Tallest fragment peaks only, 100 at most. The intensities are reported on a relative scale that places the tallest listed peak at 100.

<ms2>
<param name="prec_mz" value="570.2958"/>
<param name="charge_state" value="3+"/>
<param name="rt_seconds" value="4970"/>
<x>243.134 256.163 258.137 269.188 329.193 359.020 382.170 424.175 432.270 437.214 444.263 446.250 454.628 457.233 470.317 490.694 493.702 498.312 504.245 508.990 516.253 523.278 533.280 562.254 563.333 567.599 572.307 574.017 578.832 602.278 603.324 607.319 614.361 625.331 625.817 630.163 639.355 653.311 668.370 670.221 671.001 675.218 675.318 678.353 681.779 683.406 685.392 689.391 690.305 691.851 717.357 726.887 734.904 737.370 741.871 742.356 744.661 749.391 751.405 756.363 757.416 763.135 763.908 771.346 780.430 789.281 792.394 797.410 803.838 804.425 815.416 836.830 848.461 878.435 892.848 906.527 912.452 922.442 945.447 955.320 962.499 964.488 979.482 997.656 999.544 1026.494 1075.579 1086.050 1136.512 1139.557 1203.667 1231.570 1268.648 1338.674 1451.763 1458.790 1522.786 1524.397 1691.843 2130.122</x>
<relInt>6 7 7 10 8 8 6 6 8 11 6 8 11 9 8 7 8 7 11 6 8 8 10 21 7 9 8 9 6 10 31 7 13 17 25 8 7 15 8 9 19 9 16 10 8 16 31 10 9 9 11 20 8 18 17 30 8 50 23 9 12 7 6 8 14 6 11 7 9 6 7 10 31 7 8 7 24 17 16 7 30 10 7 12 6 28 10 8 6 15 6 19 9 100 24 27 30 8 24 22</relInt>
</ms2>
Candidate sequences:
#1 WAIAQLNYADM(+15.99)LKR, probability 99%
Chemical formula: C77H121N21O21S | Precursor error: -6.5 ppm | Matched intensity: 30% | From protein: Cytoplasmic dynein 1 heavy chain 1 (DYNC1H1, Q14204) | Observed mass: 1707.866 Da
Ion assignments: 256.16 int(AIA); 504.25 int(DM(+15.99)LK); 563.33 y4; 614.36 y5-CH4SO; 678.35 y5; 685.39 y6-CH4SO; 749.39 y6; 912.45 y7; 962.50 y8-CH4SO; 1026.49 y8; 1075.58 y9-CH4SO; 1338.67 y11; 1451.76 y12; 1458.79 y13-CH4SO; 1522.79 y13

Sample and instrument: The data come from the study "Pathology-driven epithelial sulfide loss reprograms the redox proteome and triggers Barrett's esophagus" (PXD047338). This sample is of Homo sapiens origin. Sample conditions: material: esophageal biopsy. Enzyme: trypsin. Tandem mass spectra were obtained on timsTOF Pro 2.